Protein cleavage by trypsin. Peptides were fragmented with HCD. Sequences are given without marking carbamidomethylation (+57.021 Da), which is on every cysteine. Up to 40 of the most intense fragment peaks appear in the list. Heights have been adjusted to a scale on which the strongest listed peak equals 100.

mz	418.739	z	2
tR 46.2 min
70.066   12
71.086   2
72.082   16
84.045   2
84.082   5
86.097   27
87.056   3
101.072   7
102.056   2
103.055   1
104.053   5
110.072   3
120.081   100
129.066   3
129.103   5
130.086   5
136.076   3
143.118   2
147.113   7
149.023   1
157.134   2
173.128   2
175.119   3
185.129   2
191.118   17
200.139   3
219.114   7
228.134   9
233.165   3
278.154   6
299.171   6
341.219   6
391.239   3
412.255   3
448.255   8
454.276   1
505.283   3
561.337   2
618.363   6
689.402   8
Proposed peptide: FALNLMK (confident, 99%)
Modified residues: none | Calculated monoisotopic mass: 835.4626 Da | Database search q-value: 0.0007 | Measured neutral mass: 835.463 Da | Stretches of unproven order: none
Fragment matches:
mz,ion
84.08,immonium K-NH3
86.10,immonium L/I
87.06,immonium N
104.05,immonium M
120.08,immonium F
129.10,y1-H2O
130.09,y1-NH3
147.11,y1
157.13,internal AL-CO
185.13,internal AL
191.12,a2
200.14,internal LN-CO
219.11,b2
228.13,internal LN
278.15,y2
299.17,internal ALN
341.22,internal LNL
391.24,y3
412.26,internal ALNL
505.28,y4
618.36,y5
689.40,y6